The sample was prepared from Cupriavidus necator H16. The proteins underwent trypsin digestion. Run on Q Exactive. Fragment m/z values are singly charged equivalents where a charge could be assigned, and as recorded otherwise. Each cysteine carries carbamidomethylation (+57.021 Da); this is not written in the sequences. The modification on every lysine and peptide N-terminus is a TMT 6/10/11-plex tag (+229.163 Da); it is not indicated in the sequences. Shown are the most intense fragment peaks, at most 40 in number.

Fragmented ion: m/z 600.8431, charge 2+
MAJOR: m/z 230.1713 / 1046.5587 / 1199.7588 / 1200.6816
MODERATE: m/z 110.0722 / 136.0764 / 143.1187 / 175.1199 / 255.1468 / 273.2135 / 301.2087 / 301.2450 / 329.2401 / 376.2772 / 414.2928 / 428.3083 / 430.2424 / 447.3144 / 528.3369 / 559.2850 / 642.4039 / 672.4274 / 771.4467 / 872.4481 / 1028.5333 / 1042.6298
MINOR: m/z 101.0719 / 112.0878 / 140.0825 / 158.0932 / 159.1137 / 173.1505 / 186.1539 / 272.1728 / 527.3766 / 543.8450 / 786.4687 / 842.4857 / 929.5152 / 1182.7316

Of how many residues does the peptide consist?
The peptide is 9 residues long.

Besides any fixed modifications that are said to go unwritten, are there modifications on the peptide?
No reportable modification.

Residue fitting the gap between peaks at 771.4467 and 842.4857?
Taking the difference yields 71.0390, in agreement with alanine (A), residue mass 71.0371.

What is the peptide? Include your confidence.
VVVDEASPR, probability 0.99

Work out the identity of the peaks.
112.0878 = imm. R-NH3 | 158.0932 = y1-NH3 | 175.1199 = y1 | 230.1713 = whole tag | 255.1468 = y2-NH3 | 272.1728 = y2 | 301.2450 = a1 | 329.2401 = b1 | 428.3083 = b2 | 430.2424 = y4 | 527.3766 = b3 | 559.2850 = y5 | 642.4039 = b4 | 771.4467 = b5 | 842.4857 = b6 | 872.4481 = y8 | 929.5152 = b7 | 1200.6816 = p